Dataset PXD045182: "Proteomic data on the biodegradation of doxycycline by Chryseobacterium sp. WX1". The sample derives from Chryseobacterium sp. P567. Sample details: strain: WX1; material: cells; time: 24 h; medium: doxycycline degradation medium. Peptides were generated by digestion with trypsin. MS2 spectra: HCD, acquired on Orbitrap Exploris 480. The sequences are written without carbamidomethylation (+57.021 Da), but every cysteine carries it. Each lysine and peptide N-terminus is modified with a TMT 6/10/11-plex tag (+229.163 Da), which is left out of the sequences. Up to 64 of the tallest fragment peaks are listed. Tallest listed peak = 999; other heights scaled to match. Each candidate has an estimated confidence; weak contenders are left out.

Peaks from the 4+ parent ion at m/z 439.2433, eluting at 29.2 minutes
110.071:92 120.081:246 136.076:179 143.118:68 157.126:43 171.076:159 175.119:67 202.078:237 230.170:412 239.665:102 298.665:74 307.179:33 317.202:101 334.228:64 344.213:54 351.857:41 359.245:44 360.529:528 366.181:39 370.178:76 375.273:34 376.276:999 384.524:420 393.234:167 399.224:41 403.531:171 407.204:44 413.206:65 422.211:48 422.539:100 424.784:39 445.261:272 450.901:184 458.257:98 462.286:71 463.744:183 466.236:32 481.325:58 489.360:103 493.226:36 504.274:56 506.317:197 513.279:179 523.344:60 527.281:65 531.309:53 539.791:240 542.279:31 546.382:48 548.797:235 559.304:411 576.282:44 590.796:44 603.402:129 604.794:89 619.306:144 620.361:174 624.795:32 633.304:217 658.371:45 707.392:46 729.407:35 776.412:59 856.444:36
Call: SQNVAVIGDGGIK + a calcium ion in place of two protons (+37.947 Da) (site open) - 90%
Source protein: Inosine-5'-monophosphate dehydrogenase (guaB, A0A411DHV2)
Location: 332-344
Marked peaks: y1+ at 376.276, y2+ at 489.360, y3+ at 546.382, y4+ at 603.402, y6++ at 407.204, y7++ at 463.744, y8++ at 513.279, y9++ at 548.797, b1+ at 317.202, b2+ at 445.261, b3+ at 559.304, b4+ at 658.371, b5+ at 729.407, y1-NH3+ at 359.245, y5-NH3++ at 370.178, y8-H2O++ at 504.274, y9-H2O++ at 539.791, b3-NH3+ at 542.279, a3+ at 531.309, whole tag at 230.170